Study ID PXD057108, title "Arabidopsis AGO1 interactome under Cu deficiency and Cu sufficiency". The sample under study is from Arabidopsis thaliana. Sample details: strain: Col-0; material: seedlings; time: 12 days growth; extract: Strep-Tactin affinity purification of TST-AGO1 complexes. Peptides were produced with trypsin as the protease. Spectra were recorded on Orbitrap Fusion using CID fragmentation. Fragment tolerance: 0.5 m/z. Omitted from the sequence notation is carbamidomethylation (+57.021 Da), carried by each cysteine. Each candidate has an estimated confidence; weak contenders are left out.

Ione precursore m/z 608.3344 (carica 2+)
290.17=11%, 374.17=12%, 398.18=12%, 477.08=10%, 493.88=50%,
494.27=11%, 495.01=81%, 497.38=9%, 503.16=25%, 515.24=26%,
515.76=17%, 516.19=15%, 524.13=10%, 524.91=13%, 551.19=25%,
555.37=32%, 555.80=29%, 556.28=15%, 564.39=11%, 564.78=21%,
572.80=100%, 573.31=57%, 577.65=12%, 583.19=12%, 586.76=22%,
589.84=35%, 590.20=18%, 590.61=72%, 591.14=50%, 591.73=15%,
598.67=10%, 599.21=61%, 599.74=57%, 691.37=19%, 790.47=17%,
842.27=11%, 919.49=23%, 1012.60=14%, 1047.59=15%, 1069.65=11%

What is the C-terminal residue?
The residue is lysine (K).

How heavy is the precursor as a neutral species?
The expression (m/z − 1.00728) × 2 evaluates to 1214.654 Da.

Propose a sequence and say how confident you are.
APQEVTSEVKK
Confidence: very high, 99%
Also possible: none

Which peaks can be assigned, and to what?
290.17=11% ?, 374.17=12% y_3, 398.18=12% a_4, 477.08=10% ?, 493.88=50% ?,
494.27=11% ?, 495.01=81% ?, 497.38=9% ?, 503.16=25% y_4, 515.24=26% ?,
515.76=17% ?, 516.19=15% ?, 524.13=10% ?, 524.91=13% ?, 551.19=25% ?,
555.37=32% ?, 555.80=29% ?, 556.28=15% ?, 564.39=11% ?, 564.78=21% ?,
572.80=100% y_10++, 573.31=57% ?, 577.65=12% ?, 583.19=12% ?, 586.76=22% ?,
589.84=35% ?, 590.20=18% y_5, 590.61=72% ?, 591.14=50% ?, 591.73=15% ?,
598.67=10% ?, 599.21=61% precursor-H2O++, 599.74=57% ?, 691.37=19% y_6, 790.47=17% y_7,
842.27=11% b_8, 919.49=23% y_8, 1012.60=14% ?, 1047.59=15% y_9, 1069.65=11% b_10

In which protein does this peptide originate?
Adenylate kinase 4 (ADK1, O82514), residues 233 to 243 (not unique: other genes encoding it, 1).

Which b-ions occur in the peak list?
b8 and b10.

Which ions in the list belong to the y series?
y3, y4, y5, y6, y7, y8, y9 and y10.